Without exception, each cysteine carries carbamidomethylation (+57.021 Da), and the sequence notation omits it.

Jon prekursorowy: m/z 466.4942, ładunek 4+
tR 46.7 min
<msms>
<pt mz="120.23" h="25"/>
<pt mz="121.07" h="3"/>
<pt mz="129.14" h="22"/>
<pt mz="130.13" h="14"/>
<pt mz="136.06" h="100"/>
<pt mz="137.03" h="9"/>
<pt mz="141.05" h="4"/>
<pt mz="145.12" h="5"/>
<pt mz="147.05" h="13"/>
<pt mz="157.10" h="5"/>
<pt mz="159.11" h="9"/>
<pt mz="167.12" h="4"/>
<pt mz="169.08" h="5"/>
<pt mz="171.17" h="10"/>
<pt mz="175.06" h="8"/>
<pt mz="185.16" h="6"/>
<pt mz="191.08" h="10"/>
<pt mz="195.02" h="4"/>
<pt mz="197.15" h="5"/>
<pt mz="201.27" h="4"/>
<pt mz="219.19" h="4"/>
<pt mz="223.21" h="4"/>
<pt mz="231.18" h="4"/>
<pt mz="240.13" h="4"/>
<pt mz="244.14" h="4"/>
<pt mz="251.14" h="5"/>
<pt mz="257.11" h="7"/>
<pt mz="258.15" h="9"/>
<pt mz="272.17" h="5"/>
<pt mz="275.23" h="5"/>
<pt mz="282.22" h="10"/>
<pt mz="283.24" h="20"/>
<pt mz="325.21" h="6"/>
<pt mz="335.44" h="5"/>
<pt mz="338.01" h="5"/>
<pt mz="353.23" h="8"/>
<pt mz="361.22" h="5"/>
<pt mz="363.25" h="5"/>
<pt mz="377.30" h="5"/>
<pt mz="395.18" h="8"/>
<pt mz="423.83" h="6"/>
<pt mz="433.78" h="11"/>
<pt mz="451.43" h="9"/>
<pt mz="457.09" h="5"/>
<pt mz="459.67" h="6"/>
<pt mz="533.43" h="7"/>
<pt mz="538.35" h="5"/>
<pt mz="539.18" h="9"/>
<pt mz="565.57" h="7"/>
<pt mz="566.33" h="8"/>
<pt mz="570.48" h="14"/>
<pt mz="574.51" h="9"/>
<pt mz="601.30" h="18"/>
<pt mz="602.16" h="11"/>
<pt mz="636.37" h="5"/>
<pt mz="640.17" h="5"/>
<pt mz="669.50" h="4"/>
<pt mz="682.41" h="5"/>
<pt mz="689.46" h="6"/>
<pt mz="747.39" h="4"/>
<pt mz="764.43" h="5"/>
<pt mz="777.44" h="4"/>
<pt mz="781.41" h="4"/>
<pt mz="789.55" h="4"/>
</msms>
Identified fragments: y1 +K = 147.05 | y2 +Q = 275.23 | y5 +FTL = 636.37 | y6 +Q = 764.43 | y7(2+) +H = 451.43 | y10(2+) +ISV = 601.30 | y11(2+) +H = 669.50 | y1-18 = 129.14 | y2-17 = 258.15 | a2 = 283.24 | immonium F = 120.23 | immonium Y = 136.06
Plausible peptides:
#1 YFASGHISVHQFTLQK: secure, 99%
Mods: none
Calculated mass: 1861.9475 Da
Precursor error: +0.1 ppm
Intensity explained: 41%
Bond coverage: 7 of 15
From protein: Cyclopropane-fatty-acyl-phospholipid synthase 1 (MSMEG_1350, A0QS49)
Position in protein: 271-286
Species: Mycolicibacterium smegmatis

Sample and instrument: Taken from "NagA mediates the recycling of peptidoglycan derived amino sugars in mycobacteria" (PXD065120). Material from Mycolicibacterium smegmatis was analysed. Conditions of this sample: material: whole cells; medium: Middlebrook 7H9; time: mid-exponential phase (OD600 0.8); genotype: wild type. Peptides were produced with trypsin as the protease. Data acquired on Orbitrap Fusion. MS2 resolution: low (0.5 m/z tolerance).